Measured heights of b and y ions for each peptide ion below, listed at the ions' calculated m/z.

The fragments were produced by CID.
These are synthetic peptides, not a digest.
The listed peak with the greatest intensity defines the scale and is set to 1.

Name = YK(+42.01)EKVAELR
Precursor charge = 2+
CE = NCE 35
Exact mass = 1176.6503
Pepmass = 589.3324
175.119 [0.060] y1; 288.203 [0.340] y2; 334.176 [0.370] b2; 345.695 [0.010] b5²⁺
381.213 [0.010] b6²⁺; 417.246 [0.080] y3; 445.735 [0.040] b7²⁺; 463.219 [0.230] b3
488.283 [0.520] y4; 502.277 [0.030] b8²⁺; 507.801 [0.360] y8²⁺; 690.382 [0.190] b5
715.446 [0.390] y6; 761.419 [0.060] b6; 844.489 [1.000] y7; 890.462 [0.210] b7
1003.546 [0.080] b8; 1014.594 [0.030] y8
$$$$

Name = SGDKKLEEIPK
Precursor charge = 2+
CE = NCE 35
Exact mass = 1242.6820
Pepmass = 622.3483
244.166 [0.410] y2; 260.088 [0.030] b3; 357.250 [0.130] y3; 388.183 [0.040] b4
428.761 [0.030] y7²⁺; 444.227 [0.020] b8²⁺; 486.292 [0.140] y4; 492.808 [0.520] y8²⁺
500.769 [0.060] b9²⁺; 516.278 [0.150] b5; 549.295 [0.120] b10²⁺; 550.322 [0.100] y9²⁺
578.832 [0.110] y10²⁺; 615.335 [0.090] y5; 629.362 [0.040] b6; 728.419 [0.310] y6
758.404 [0.150] b7; 856.514 [0.350] y7; 887.447 [0.210] b8; 984.609 [0.050] y8
1000.531 [1.000] b9; 1097.584 [0.050] b10
$$$$

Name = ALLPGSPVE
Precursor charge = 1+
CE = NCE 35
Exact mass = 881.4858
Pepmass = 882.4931
344.182 [0.060] y3; 431.214 [0.020] y4; 539.319 [0.140] b6; 585.288 [1.000] y6
698.372 [0.170] y7; 735.440 [0.090] b8
$$$$

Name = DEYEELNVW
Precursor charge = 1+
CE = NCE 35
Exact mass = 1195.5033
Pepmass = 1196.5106
666.225 [0.020] b5; 779.309 [0.070] b6; 893.352 [0.070] b7; 992.421 [1.000] b8
$$$$

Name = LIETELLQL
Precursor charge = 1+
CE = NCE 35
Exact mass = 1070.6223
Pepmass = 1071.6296
356.218 [0.030] b3; 457.266 [0.050] b4; 486.329 [0.020] y4; 586.308 [0.200] b5
699.392 [0.830] b6; 716.419 [0.040] y6; 812.476 [1.000] b7; 845.461 [0.030] y7
940.535 [0.950] b8
$$$$

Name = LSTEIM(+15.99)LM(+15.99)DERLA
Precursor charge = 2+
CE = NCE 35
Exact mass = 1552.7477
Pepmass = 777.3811
302.171 [0.340] b3; 359.240 [0.080] y3; 431.214 [0.050] b4; 432.218 [0.010] y7²⁺
562.278 [0.040] y9²⁺; 626.799 [0.220] y10²⁺; 676.315 [0.030] b11²⁺; 1123.549 [0.170] y9
1195.522 [0.090] b10; 1252.591 [1.000] y10
$$$$

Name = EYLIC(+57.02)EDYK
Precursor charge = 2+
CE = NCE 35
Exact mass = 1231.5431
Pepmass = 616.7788
293.113 [0.040] b2; 310.176 [0.040] y2; 357.642 [0.020] y5²⁺; 406.197 [0.050] b3
414.184 [0.040] y6²⁺; 425.203 [0.050] y3; 470.726 [0.090] y7²⁺; 519.281 [0.040] b4
552.258 [0.010] y8²⁺; 554.246 [0.110] y4; 714.276 [1.000] y5; 827.360 [0.260] y6
923.382 [0.030] b7; 940.444 [0.110] y7; 1086.445 [0.010] b8
$$$$

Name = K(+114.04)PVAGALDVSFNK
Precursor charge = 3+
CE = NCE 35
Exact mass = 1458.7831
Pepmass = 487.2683
147.113 [0.010] y1; 261.156 [0.080] y2; 284.166 [0.060] b5²⁺; 297.666 [0.120] y5²⁺
319.685 [0.160] b6²⁺; 340.198 [0.020] b2; 355.179 [0.190] y6²⁺; 376.227 [0.970] b7²⁺
408.224 [0.410] y3; 411.721 [0.320] y7²⁺; 433.740 [0.940] b8²⁺; 439.266 [0.190] b3
447.240 [0.060] y8²⁺; 475.751 [0.420] y9²⁺; 495.256 [1.000] y4; 510.303 [0.080] b4
511.269 [0.030] y10²⁺; 526.790 [0.720] b10²⁺; 567.325 [0.050] b5; 594.325 [0.540] y5
600.325 [0.090] b11²⁺; 609.330 [0.020] y12²⁺; 638.362 [0.590] b6; 657.346 [0.260] b12²⁺
709.352 [0.900] y6; 751.446 [0.150] b7; 822.436 [0.050] y7; 866.473 [0.140] b8
$$$$